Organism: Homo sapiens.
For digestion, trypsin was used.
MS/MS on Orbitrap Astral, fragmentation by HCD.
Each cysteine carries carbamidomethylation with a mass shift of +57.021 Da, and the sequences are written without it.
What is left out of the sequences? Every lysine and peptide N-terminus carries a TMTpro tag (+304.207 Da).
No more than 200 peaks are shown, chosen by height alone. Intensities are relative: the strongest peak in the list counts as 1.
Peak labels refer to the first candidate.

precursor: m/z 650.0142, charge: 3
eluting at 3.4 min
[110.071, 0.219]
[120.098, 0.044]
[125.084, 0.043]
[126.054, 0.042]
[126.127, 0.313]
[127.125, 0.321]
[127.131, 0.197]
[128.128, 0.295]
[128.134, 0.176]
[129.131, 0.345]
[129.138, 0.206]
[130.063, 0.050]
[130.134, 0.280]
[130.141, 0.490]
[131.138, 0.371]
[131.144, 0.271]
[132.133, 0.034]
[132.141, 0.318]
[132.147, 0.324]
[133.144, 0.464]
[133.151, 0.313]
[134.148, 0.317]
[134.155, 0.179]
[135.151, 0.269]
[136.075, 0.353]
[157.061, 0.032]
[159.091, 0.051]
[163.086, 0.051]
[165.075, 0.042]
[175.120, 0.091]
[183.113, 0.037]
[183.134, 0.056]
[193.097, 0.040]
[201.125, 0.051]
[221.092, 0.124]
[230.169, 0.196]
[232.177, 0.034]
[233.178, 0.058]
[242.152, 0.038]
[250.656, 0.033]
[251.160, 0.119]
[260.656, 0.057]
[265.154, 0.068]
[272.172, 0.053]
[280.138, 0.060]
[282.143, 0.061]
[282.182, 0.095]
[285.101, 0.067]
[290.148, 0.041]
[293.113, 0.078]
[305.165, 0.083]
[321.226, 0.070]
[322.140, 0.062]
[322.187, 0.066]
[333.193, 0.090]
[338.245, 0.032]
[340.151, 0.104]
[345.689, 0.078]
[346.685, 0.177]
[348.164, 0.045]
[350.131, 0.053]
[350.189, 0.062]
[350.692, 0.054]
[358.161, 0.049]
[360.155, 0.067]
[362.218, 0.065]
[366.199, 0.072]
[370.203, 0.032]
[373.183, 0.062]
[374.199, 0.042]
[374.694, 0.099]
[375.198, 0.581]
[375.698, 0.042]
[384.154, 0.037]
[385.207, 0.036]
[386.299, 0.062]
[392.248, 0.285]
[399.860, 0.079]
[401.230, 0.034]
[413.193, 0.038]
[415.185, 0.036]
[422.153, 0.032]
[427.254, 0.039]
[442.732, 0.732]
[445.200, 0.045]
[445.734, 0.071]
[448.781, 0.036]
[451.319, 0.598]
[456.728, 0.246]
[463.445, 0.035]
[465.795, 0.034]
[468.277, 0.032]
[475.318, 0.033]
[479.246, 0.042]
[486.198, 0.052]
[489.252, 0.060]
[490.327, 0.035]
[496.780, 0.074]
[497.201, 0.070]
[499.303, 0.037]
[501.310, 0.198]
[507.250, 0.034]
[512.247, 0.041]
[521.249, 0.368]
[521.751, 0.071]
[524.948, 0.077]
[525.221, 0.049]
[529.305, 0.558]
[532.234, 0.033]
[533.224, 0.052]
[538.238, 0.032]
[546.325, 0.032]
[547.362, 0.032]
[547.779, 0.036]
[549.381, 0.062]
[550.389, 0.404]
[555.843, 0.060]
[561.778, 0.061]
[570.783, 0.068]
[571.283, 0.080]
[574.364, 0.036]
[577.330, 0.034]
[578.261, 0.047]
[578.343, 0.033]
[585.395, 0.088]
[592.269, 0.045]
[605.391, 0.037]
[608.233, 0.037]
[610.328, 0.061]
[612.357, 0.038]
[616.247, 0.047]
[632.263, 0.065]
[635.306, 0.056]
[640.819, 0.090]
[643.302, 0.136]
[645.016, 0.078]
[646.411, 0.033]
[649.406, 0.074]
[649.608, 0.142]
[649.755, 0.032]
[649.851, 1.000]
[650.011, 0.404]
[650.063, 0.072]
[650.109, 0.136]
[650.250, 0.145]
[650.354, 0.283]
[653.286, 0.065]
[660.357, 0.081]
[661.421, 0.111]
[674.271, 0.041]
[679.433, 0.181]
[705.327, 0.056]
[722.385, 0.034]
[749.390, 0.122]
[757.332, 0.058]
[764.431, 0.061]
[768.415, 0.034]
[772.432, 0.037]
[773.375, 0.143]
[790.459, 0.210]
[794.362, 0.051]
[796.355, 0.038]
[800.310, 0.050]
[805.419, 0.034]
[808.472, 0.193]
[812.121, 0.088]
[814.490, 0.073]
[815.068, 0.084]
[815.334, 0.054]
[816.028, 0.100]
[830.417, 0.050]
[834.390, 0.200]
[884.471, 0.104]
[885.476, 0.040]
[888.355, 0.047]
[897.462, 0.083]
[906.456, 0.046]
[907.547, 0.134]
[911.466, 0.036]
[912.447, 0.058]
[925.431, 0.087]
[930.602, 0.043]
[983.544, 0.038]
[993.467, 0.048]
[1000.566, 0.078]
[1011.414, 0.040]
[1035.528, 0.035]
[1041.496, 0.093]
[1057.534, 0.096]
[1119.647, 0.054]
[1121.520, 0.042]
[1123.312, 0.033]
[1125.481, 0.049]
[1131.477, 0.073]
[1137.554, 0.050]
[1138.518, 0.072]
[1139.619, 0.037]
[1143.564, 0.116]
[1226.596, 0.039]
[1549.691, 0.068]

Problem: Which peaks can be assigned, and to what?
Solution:
110.07	imm H
126.13	tag reporter
127.13	tag reporter
127.13	tag reporter
128.13	tag reporter
128.13	tag reporter
129.13	tag reporter
129.14	tag reporter
130.13	tag reporter
130.14	tag reporter
131.14	tag reporter
131.14	tag reporter
132.14	tag reporter
132.15	tag reporter
133.14	tag reporter
133.15	tag reporter
134.15	tag reporter
134.16	tag reporter
135.15	tag reporter
136.08	imm Y
193.10	int(YG-28)
221.09	int(YG)
265.15	b(2)^2
293.11	int(YE)
340.15	int(EVE-18)
346.69	b(3)^2
350.13	int(GYE)
358.16	int(EVE)
366.20	b(4)-18^2
375.20	b(4)^2
375.70	b(4)^2 13C
384.15	int(YGY)
392.25	b(1)
451.32	y(1)
456.73	b(5)^2
501.31	a(2)
512.25	b(6)-18^2
521.25	b(6)^2
521.75	b(6)^2 13C
529.31	b(2)
550.39	y(2)
561.78	b(7)-18^2
570.78	b(7)^2
571.28	b(7)^2 13C
635.31	b(8)^2
650.01	precursor^3
661.42	y(3)-18
679.43	y(3)
749.39	b(4)
790.46	y(4)-18
808.47	y(4)
907.55	y(5)
912.45	b(5)
1041.50	b(6)

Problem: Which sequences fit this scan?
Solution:
1) SHYGYEVEEVK (prob. 0.99)